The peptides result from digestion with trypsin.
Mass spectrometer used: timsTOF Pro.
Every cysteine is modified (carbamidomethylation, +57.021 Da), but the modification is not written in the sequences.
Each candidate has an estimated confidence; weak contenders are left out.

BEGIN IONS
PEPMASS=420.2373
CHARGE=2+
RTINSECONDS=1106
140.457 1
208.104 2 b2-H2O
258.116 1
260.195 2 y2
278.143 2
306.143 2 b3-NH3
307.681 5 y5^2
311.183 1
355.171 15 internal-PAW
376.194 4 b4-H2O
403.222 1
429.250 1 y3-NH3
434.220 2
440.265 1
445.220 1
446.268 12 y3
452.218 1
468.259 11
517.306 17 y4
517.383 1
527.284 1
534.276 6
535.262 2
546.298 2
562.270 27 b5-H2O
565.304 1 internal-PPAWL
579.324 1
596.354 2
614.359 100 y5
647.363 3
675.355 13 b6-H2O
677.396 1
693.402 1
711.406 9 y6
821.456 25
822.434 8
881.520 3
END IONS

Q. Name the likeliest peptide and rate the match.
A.
1. QPPAWLK (99%)

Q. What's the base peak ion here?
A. Peak m/z 614.359 -> y5: the last 5 residues (PAWLK), charge 1+.

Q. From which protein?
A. Small ribosomal subunit protein uS15 N-terminal domain-containing protein (PDIGIT_LOCUS1751, A0A9W4XHH7), residues 21 to 27.

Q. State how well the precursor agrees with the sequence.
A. The deviation from the calculated m/z of 420.2423 is -12.0 ppm.